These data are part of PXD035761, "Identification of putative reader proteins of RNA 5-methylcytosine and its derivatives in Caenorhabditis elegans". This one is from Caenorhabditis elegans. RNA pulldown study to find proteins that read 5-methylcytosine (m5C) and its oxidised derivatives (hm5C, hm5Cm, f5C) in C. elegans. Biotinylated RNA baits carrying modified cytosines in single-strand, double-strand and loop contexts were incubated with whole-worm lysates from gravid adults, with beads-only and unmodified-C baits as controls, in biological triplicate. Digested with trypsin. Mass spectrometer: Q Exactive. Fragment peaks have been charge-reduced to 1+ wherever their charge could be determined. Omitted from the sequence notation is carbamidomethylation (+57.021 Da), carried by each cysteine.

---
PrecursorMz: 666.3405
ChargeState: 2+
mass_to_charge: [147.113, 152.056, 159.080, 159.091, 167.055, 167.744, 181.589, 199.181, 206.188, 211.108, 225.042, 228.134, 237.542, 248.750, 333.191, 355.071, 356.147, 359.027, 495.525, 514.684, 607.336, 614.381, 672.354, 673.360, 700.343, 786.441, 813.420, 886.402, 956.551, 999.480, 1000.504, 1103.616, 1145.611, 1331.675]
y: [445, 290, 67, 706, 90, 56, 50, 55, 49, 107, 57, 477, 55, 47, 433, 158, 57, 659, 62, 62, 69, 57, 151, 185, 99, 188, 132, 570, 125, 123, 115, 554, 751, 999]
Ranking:
- ADWRDIEIWK 90%
Elemental formula: C62H90N16O17 | Cleavages seen: 4 of 9 | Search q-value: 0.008 | From protein: RRM domain-containing protein (rbmx-2, Q18318) | Protein positions: 259-268 | Measured neutral mass: 1330.666 Da | Order not shown by the fragments: A1-D2, W3-E7
Fragment annotation: 1331.675: precursor | 1145.611: y8 | 159.091: Imm-W | 886.402: b7 | 147.113: y1 | 333.191: y2 | 999.480: b8